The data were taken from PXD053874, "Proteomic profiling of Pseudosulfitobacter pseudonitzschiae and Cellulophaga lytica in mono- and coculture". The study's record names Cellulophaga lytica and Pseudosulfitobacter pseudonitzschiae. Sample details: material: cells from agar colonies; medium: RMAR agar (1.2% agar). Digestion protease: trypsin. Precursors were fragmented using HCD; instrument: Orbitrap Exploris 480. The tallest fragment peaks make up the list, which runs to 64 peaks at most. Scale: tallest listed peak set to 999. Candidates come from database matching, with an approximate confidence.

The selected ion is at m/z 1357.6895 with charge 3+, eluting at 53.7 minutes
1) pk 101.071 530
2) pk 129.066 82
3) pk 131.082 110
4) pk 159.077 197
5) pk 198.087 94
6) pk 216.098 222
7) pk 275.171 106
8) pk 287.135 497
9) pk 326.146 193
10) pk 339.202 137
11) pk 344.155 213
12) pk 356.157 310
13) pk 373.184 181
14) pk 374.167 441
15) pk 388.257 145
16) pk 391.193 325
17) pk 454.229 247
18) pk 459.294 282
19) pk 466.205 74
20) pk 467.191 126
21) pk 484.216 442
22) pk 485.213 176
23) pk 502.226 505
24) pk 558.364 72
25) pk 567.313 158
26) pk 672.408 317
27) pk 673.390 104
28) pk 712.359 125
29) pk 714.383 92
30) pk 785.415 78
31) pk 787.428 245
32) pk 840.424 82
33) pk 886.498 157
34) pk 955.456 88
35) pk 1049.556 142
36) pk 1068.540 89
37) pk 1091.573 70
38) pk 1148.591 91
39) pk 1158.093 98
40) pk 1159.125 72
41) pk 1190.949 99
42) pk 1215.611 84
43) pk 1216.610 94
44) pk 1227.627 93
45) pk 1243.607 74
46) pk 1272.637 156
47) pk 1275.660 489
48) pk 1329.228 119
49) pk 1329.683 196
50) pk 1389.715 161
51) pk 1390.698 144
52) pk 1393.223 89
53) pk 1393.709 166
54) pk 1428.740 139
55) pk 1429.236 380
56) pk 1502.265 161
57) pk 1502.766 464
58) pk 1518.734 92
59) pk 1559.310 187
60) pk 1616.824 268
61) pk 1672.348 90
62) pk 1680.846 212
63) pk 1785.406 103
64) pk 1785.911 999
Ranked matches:
1) SAQSQPIQDIFAQINDRINTALQENPEYVDNVALQK 0.99
Mods: none
Precursor mass error: +3.0 ppm
Bond coverage: 23 of 35
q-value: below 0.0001
Species: Cellulophaga lytica
Precursor neutral mass: 4070.047 Da
Residues whose order the peaks leave open: S1-A2, P6-I7, Q13-I14, N15-D16, R17-Q23, P26-E27, Q35-K36
Annotated peaks:
1) pk 101.071 530 imm. Q
2) pk 129.066 82 ?
3) pk 131.082 110 a2
4) pk 159.077 197 b2
5) pk 198.087 94 int QS-H2O
6) pk 216.098 222 int QS
7) pk 275.171 106 y2
8) pk 287.135 497 b3
9) pk 326.146 193 int QSQ-H2O
10) pk 339.202 137 int QPI
11) pk 344.155 213 int QSQ
12) pk 356.157 310 b4-H2O
13) pk 373.184 181 ?
14) pk 374.167 441 b4
15) pk 388.257 145 y3
16) pk 391.193 325 ?
17) pk 454.229 247 int PIQD
18) pk 459.294 282 y4
19) pk 466.205 74 ?
20) pk 467.191 126 ?
21) pk 484.216 442 b5-H2O
22) pk 485.213 176 ?
23) pk 502.226 505 b5
24) pk 558.364 72 y5
25) pk 567.313 158 int PIQDI
26) pk 672.408 317 y6
27) pk 673.390 104 ?
28) pk 712.359 125 b7
29) pk 714.383 92 int PIQDIF
30) pk 785.415 78 ?
31) pk 787.428 245 y7
32) pk 840.424 82 b8
33) pk 886.498 157 y8
34) pk 955.456 88 b9
35) pk 1049.556 142 y9
36) pk 1068.540 89 b10
37) pk 1091.573 70 ?
38) pk 1148.591 91 ?
39) pk 1158.093 98 y20^2
40) pk 1159.125 72 ?
41) pk 1190.949 99 ?
42) pk 1215.611 84 b11
43) pk 1216.610 94 b11 isotope
44) pk 1227.627 93 ?
45) pk 1243.607 74 ?
46) pk 1272.637 156 y22^2
47) pk 1275.660 489 y11
48) pk 1329.228 119 ?
49) pk 1329.683 196 ?
50) pk 1389.715 161 y12
51) pk 1390.698 144 ?
52) pk 1393.223 89 y24^2
53) pk 1393.709 166 ?
54) pk 1428.740 139 y25^2
55) pk 1429.236 380 y25^2 isotope
56) pk 1502.265 161 y26^2
57) pk 1502.766 464 b27-H2O^2
58) pk 1518.734 92 y13
59) pk 1559.310 187 ?
60) pk 1616.824 268 ?
61) pk 1672.348 90 ?
62) pk 1680.846 212 ?
63) pk 1785.406 103 y31^2
64) pk 1785.911 999 ?